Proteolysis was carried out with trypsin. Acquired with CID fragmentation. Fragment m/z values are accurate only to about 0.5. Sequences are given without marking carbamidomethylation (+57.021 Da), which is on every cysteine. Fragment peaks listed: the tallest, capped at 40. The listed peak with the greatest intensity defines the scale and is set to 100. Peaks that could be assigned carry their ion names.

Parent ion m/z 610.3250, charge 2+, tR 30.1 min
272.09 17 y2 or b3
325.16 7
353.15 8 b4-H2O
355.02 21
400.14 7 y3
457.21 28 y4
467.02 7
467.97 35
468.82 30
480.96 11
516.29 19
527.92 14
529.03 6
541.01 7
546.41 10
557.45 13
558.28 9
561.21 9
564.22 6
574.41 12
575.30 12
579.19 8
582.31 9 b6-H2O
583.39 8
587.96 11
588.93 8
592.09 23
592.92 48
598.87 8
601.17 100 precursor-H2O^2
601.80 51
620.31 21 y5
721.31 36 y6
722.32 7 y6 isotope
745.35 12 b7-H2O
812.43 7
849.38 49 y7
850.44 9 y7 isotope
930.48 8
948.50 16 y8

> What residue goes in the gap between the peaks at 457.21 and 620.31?
The interval measures 163.10 and matches tyrosine (Y), residue mass 163.06.

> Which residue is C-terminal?
Arginine (R).

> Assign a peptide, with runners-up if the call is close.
{"LGTVQTYGQPR": "firm"}

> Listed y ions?
y3, y4, y5, y6, y7 and y8.

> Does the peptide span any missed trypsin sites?
Count: 0.